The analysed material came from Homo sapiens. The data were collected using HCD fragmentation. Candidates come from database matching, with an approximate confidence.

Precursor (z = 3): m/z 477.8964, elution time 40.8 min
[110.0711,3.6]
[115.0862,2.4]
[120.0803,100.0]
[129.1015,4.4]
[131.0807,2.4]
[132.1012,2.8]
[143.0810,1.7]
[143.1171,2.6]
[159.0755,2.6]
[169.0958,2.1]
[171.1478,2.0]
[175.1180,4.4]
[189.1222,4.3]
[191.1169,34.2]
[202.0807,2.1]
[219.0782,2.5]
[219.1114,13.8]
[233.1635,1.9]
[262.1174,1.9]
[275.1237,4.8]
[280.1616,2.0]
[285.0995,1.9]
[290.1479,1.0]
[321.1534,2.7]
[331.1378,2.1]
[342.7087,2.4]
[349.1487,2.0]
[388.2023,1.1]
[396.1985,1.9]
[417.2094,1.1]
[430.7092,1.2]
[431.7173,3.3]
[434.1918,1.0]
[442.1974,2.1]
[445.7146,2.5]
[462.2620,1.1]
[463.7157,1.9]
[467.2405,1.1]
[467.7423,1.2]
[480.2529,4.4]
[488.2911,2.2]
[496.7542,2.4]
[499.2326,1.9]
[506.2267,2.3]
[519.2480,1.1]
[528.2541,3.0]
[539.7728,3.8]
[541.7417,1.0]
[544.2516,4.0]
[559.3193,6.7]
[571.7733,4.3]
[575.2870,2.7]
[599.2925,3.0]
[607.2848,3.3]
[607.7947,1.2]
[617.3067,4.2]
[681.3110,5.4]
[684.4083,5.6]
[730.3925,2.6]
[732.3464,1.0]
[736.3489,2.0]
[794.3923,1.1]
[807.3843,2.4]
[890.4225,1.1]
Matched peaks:
ion	m/z
y1+ +L	132.1012
y2+ +G	189.1222
y5+ +HM[+15.9949]A	544.2516
y6+ +H	681.3110
y7+ +L	794.3923
y10++ +GGF	528.2541
y11++ +S	571.7733
y12++ +A	607.2848
b2+ +FA	219.1114
b3+ +A	290.1479
y5-CH4SO+	480.2529
y7-CH4SO+	730.3925
y11-CH4SO++	539.7728
y12-CH4SO++	575.2870
a2+	191.1169
AA-CO internal	115.0862
AS-CO internal	131.0807
AA internal	143.0810
AS internal	159.0755
SGG internal	202.0807
M[+15.9949]A internal	219.0782
GGF internal	262.1174
HH internal	275.1237
HM[+15.9949] internal	285.0995
SGGF internal	349.1487
imm. H	110.0711
imm. F	120.0803
Call: FAASGGFLHHM[+15.9949]AGL (secure)
Formula: C65H94N18O17S; Precursor error: -6.4 ppm; Share of listed intensity explained: 72%; Bonds covered: 8 of 13; Observed mass: 1430.667 Da; Residues the ladder does not order: F1-A2, G5-F7, H10-A12